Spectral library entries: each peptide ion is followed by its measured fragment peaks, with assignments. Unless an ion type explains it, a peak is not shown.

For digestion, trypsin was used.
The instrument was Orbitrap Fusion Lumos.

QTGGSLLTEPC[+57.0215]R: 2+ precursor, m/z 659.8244
101.071 <66> (a1)
133.042 <38> (C(cam) immonium)
175.119 <136> (y1)
202.118 <124> (a2)
212.102 <129> (b2-H2O)
213.086 <71> (b2-NH3)
215.139 <55> (int LT)
230.114 <108> (b2)
327.131 <94> (b4-NH3)
414.166 <401> (b5-NH3)
432.202 <671> (y3)
561.246 <244> (y4)
662.290 <999> (y5)
775.375 <878> (y6)
888.458 <282> (y7)
1032.523 <96> (y9)
1089.531 <926> (y10)
1190.589 <90> (y11)
Reliability: very strong

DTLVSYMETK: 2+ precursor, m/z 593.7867
104.053 <14> (M immonium)
129.102 <35> (y1-H2O)
130.086 <14> (y1-NH3)
136.076 <38> (Y immonium)
147.113 <37> (y1)
185.165 <128> (int LV-CO)
187.107 <15> (int VS)
187.144 <36> (int TL-CO)
189.087 <248> (a2)
199.071 <179> (b2-H2O)
213.159 <51> (int LV)
215.139 <17> (int TL)
217.082 <267> (b2)
223.107 <32> (int SY-CO)
230.150 <44> (y2-H2O)
248.160 <224> (y2)
251.103 <90> (int SY)
261.090 <61> (int ME)
295.111 <16> (int YM)
302.173 <23> (a3)
312.155 <572> (b3-H2O)
330.165 <167> (b3)
332.161 <39> (int VSY-H2O)
344.127 <21> (int MET-H2O)
350.169 <31> (int VSY)
359.192 <125> (y3-H2O)
362.137 <32> (int MET)
377.202 <109> (y3)
382.144 <52> (int SYM)
401.239 <11> (a4)
424.153 <23> (int YME)
429.232 <29> (b4)
490.235 <12> (y4-H2O)
508.243 <188> (y4)
511.185 <66> (int SYME)
525.204 <11> (int YMET)
653.302 <11> (y5-H2O)
671.306 <165> (y5)
740.328 <61> (y6-H2O)
758.338 <999> (y6)
839.395 <57> (y7-H2O)
857.406 <671> (y7)
952.475 <12> (y8-H2O)
970.490 <234> (y8)
Reliability: very strong

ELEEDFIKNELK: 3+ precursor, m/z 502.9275
102.055 <361> (a1)
120.081 <301> (F immonium)
129.102 <335> (y1-H2O)
130.086 <182> (y1-NH3)
147.113 <387> (y1)
215.139 <422> (a2)
225.123 <229> (b2-H2O)
227.065 <33> (int ED-H2O)
231.097 <110> (int EE-CO)
241.082 <174> (int EE-H2O)
242.186 <79> (y2-H2O)
243.132 <74> (b2)
244.092 <85> (int NE)
245.075 <71> (int ED)
259.092 <73> (int EE)
260.196 <460> (y2)
354.164 <83> (b3-H2O)
356.108 <197> (int EED-H2O)
357.177 <73> (int NEL)
371.229 <53> (y3-H2O)
372.185 <89> (int KNE)
374.120 <87> (int EED)
376.187 <18> (int DFI)
389.240 <46> (y3)
392.144 <77> (int EDF)
485.272 <127> (y4-H2O)
521.187 <52> (int EEDF)
613.362 <36> (y5-H2O)
614.351 <74> (y5-NH3)
631.376 <727> (y5)
726.451 <17> (y6-H2O)
727.441 <22> (y6-NH3)
744.461 <431> (y6)
891.528 <477> (y7)
989.529 <50> (y8-NH3)
1100.523 <37> (b9-H2O)
1117.586 <461> (y9-H2O)
1118.537 <52> (b9)
1135.597 <496> (y9)
1246.628 <999> (y10-H2O)
1264.638 <659> (y10)
1377.725 <50> (y11)
Reliability: very strong

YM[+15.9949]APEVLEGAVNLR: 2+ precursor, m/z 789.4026
136.076 <148> (Y immonium)
141.102 <26> (int AP-CO)
169.097 <35> (int AP)
175.119 <49> (y1)
191.084 <22> (int M[+15.9949]A-CO)
199.107 <28> (int PE-CO)
219.080 <18> (int M[+15.9949]A)
227.101 <114> (int PE)
247.107 <71> (b2-CH4SO)
288.203 <19> (y2)
298.139 <40> (int APE)
311.105 <421> (b2)
318.145 <84> (b3-CH4SO)
326.170 <119> (int PEV)
364.132 <28> (b3-H2O)
382.142 <154> (b3)
385.217 <21> (y3-NH3)
397.207 <29> (int APEV)
402.247 <23> (y3)
439.254 <18> (int PEVL)
501.314 <26> (y4)
544.238 <122> (b5-CH4SO)
568.293 <20> (int PEVLE)
572.350 <34> (y5)
629.371 <292> (y6)
643.306 <68> (b6-CH4SO)
740.404 <18> (y7-H2O)
758.415 <262> (y7)
871.498 <394> (y8)
970.563 <233> (y9)
1081.600 <36> (y10-H2O)
1099.599 <64> (y10)
1179.637 <21> (y11-NH3)
1196.660 <999> (y11)
1267.698 <477> (y12)
Reliability: very strong